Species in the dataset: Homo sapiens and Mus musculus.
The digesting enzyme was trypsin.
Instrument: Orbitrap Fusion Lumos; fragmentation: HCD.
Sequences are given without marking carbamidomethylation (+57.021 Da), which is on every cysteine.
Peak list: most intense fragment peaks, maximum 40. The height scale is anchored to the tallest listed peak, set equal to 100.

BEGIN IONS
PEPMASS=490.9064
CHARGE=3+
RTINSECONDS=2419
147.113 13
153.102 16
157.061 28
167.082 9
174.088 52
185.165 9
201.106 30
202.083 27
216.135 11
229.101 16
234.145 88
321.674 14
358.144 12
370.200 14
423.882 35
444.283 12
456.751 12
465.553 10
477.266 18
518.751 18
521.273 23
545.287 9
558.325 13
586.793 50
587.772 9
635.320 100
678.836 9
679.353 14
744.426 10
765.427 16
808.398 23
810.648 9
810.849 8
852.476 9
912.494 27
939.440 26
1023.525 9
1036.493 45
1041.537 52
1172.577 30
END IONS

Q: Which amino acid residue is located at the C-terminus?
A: Lysine, K.

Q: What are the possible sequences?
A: NSPMEFFRIDSK, high

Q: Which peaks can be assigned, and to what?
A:
ion	m/z
y1	147.113
a2	174.088
PM-CO internal	201.106
b2	202.083
y2-H2O	216.135
PM internal	229.101
y2	234.145
PME internal	358.144
y10+++	423.882
y7++	456.751
y8++	521.273
y9++	586.793
y10++	635.320
y11++	678.836
y6	765.427
y7	912.494
y8-H2O	1023.525
y8	1041.537
y9	1172.577